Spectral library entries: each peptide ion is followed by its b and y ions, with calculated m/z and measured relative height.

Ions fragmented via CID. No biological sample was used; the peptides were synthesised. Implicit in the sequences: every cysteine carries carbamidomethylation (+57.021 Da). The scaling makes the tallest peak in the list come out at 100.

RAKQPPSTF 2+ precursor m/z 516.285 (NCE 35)
[166.09,4] <y1>
[228.15,2] <b2>
[267.13,11] <y2>
[291.18,4] <b5 2+>
[339.71,8] <b6 2+>
[354.17,1] <y3>
[356.24,15] <b3>
[383.22,19] <b7 2+>
[433.75,58] <b8 2+>
[438.23,2] <y8 2+>
[451.22,11] <y4>
[484.30,92] <b4>
[548.27,100] <y5>
[581.35,9] <b5>
[676.33,2] <y6>
[678.40,3] <b6>
[765.44,8] <b7>
[804.43,1] <y7>
[866.48,2] <b8>
[875.46,2] <y8>

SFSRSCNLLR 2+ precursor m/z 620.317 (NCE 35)
[175.12,8] <y1>
[235.11,9] <b2>
[288.20,11] <y2>
[322.14,6] <b3>
[338.18,1] <y5 2+>
[363.16,3] <b6 2+>
[401.29,8] <y3>
[420.18,9] <b7 2+>
[476.72,9] <b8 2+>
[478.24,18] <b4>
[503.27,22] <y8 2+>
[515.33,14] <y4>
[533.26,6] <b9 2+>
[565.27,13] <b5>
[675.36,23] <y5>
[725.30,5] <b6>
[762.39,69] <y6>
[839.35,20] <b7>
[918.49,6] <y7>
[952.43,55] <b8>
[1005.53,2] <y8>
[1065.51,100] <b9>

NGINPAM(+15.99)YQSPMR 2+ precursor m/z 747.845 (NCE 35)
[285.16,19] <b3>
[306.16,1] <y2>
[391.19,1] <y6 2+>
[399.20,14] <b4>
[403.21,15] <y3>
[490.24,24] <y4>
[496.25,1] <b5>
[500.22,2] <y8 2+>
[548.75,21] <y9 2+>
[567.29,3] <b6>
[605.77,45] <y10 2+>
[618.30,10] <y5>
[662.31,7] <y11 2+>
[690.82,7] <y12 2+>
[714.32,6] <b7>
[781.37,20] <y6>
[877.39,4] <b8>
[928.40,10] <y7>
[999.44,5] <y8>
[1005.45,11] <b9>
[1092.48,7] <b10>
[1096.49,100] <y9>
[1210.53,54] <y10>
[1320.57,3] <b12>
[1323.62,1] <y11>

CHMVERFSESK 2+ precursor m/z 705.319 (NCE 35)
[234.14,27] <y2>
[298.10,63] <b2>
[299.15,6] <y5 2+>
[329.13,1] <b5 2+>
[363.19,5] <y3>
[377.20,1] <y6 2+>
[407.18,1] <b6 2+>
[429.14,50] <b3>
[450.22,8] <y4>
[480.71,3] <b7 2+>
[491.25,1] <y8 2+>
[524.23,9] <b8 2+>
[528.21,17] <b4>
[556.77,5] <y9 2+>
[588.75,39] <b9 2+>
[597.29,18] <y5>
[625.30,44] <y10 2+>
[632.27,75] <b10 2+>
[657.25,28] <b5>
[753.39,38] <y6>
[813.35,17] <b6>
[882.43,45] <y7>
[960.42,16] <b7>
[981.50,67] <y8>
[1047.45,15] <b8>
[1112.54,98] <y9>
[1176.49,100] <b9>
[1249.60,1] <y10>
[1263.52,18] <b10>

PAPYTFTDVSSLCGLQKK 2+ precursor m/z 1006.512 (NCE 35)
[403.27,1] <y3>
[429.21,2] <b4>
[516.35,1] <y4>
[530.26,2] <b5>
[560.31,1] <y10 2+>
[573.37,3] <y5>
[668.35,1] <y12 2+>
[677.33,2] <b6>
[733.40,6] <y6>
[741.88,2] <y13 2+>
[778.38,2] <b7>
[792.41,3] <y14 2+>
[846.49,4] <y7>
[893.40,11] <b8>
[922.47,100] <y16 2+>
[933.46,8] <b17 2+>
[933.52,8] <y8>
[957.99,11] <y17 2+>
[992.47,5] <b9>
[1020.55,11] <y9>
[1079.50,2] <b10>
[1119.62,13] <y10>
[1166.54,1] <b11>
[1234.65,6] <y11>
[1279.62,1] <b12>
[1335.69,10] <y12>
[1439.65,1] <b13>
[1482.76,7] <y13>
[1496.67,1] <b14>
[1583.81,5] <y14>
[1609.76,2] <b15>
[1737.82,1] <b16>
[1746.87,1] <y15>
[1843.93,1] <y16>
[1865.91,1] <b17>
[1914.96,1] <y17>

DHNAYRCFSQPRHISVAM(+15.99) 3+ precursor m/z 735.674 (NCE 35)
[237.09,8] <y2>
[253.09,5] <b2>
[301.12,1] <b5 2+>
[336.16,2] <y3>
[337.17,1] <y6 2+>
[367.14,2] <b3>
[379.17,1] <b6 2+>
[415.22,1] <y7 2+>
[423.19,4] <y4>
[438.17,1] <b4>
[459.19,1] <b7 2+>
[463.75,3] <y8 2+>
[532.72,2] <b8 2+>
[536.27,2] <y5>
[571.29,3] <y10 2+>
[576.24,2] <b9 2+>
[601.24,2] <b5>
[640.27,5] <b10 2+>
[673.33,3] <y6>
[724.84,4] <y12 2+>
[757.34,1] <b6>
[766.84,5] <b12 2+>
[802.89,3] <y13 2+>
[829.43,2] <y7>
[835.37,16] <b13 2+>
[884.42,6] <y14 2+>
[891.92,33] <b14 2+>
[917.37,3] <b7>
[919.94,10] <y15 2+>
[926.49,28] <y8>
[935.43,19] <b15 2+>
[976.96,31] <y16 2+>
[984.97,81] <b16 2+>
[1020.48,100] <b17 2+>
[1045.49,1] <y17 2+>
[1054.55,1] <y9>
[1064.44,1] <b8>
[1141.58,1] <y10>
[1151.47,1] <b9>
[1279.53,1] <b10>
[1288.65,1] <y11>
[1376.58,1] <b11>
[1448.68,1] <y12>
[1532.68,1] <b12>
[1767.84,1] <y14>

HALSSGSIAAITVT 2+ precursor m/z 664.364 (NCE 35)
[209.10,1] <b2>
[219.13,2] <y2>
[320.18,4] <y3>
[322.19,1] <b3>
[377.20,8] <b8 2+>
[409.22,1] <b4>
[412.72,1] <b9 2+>
[433.27,4] <y4>
[448.24,3] <b10 2+>
[496.25,1] <b5>
[504.30,7] <y5>
[504.78,7] <b11 2+>
[553.27,1] <b6>
[555.30,46] <b12 2+>
[575.34,4] <y6>
[604.84,100] <b13 2+>
[640.30,1] <b7>
[688.42,1] <y7>
[753.39,5] <b8>
[775.46,1] <y8>
[824.43,3] <b9>
[832.48,1] <y9>
[895.46,5] <b10>
[919.51,1] <y10>
[1006.54,1] <y11>
[1008.55,14] <b11>
[1109.59,12] <b12>
[1190.66,1] <y13>
[1208.66,1] <b13>

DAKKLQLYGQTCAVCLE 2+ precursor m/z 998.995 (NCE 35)
[315.17,2] <b3>
[421.18,27] <y3>
[443.26,8] <b4>
[509.29,2] <b9 2+>
[520.24,8] <y4>
[556.35,16] <b5>
[573.32,4] <b10 2+>
[591.28,5] <y5>
[684.40,25] <b6>
[739.38,7] <b13 2+>
[751.31,12] <y6>
[788.91,13] <b14 2+>
[797.49,50] <b7>
[852.36,24] <y7>
[868.93,30] <b15 2+>
[905.96,27] <y15 2+>
[925.47,100] <b16 2+>
[941.48,88] <y16 2+>
[960.55,86] <b8>
[980.42,6] <y8>
[1017.57,11] <b9>
[1037.44,30] <y9>
[1145.63,32] <b10>
[1200.50,34] <y10>
[1246.68,19] <b11>
[1313.59,21] <y11>
[1406.71,11] <b12>
[1441.65,10] <y12>
[1477.75,19] <b13>
[1554.73,6] <y13>
[1576.82,65] <b14>
[1682.82,7] <y14>
[1736.85,1] <b15>
[1810.92,1] <y15>
[1849.93,1] <b16>

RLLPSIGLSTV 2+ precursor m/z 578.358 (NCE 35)
[219.13,16] <y2>
[270.19,9] <b2>
[284.18,1] <b5 2+>
[306.17,11] <y3>
[369.24,4] <b7 2+>
[383.28,38] <b3>
[419.25,8] <y4>
[425.78,10] <b8 2+>
[469.30,16] <b9 2+>
[476.27,14] <y5>
[480.33,4] <b4>
[519.82,100] <b10 2+>
[567.36,5] <b5>
[589.36,4] <y6>
[676.39,1] <y7>
[680.45,19] <b6>
[737.47,6] <b7>
[773.44,30] <y8>
[850.55,31] <b8>
[886.52,3] <y9>
[937.58,32] <b9>
[1038.63,5] <b10>

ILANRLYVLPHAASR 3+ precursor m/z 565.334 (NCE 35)
[167.10,1] <y3 2+>
[175.12,4] <y1>
[227.18,3] <b2>
[262.15,6] <y2>
[271.15,17] <y5 2+>
[284.68,1] <b5 2+>
[298.21,3] <b3>
[319.67,44] <y6 2+>
[333.19,7] <y3>
[341.22,1] <b6 2+>
[376.21,8] <y7 2+>
[404.23,26] <y4>
[412.26,1] <b4>
[422.76,6] <b7 2+>
[472.29,13] <b8 2+>
[507.28,4] <y9 2+>
[528.83,12] <b9 2+>
[541.28,20] <y5>
[568.36,1] <b5>
[577.36,2] <b10 2+>
[638.34,100] <y6>
[645.89,8] <b11 2+>
[681.41,15] <b12 2+>
[681.44,15] <b6>
[698.89,3] <y12 2+>
[716.92,2] <b13 2+>
[734.41,74] <y13 2+>
[751.42,9] <y7>
[760.44,4] <b14 2+>
[790.95,24] <y14 2+>
[844.50,7] <b7>
[850.49,7] <y8>
[943.57,39] <b8>
[1013.55,1] <y9>
[1056.66,32] <b9>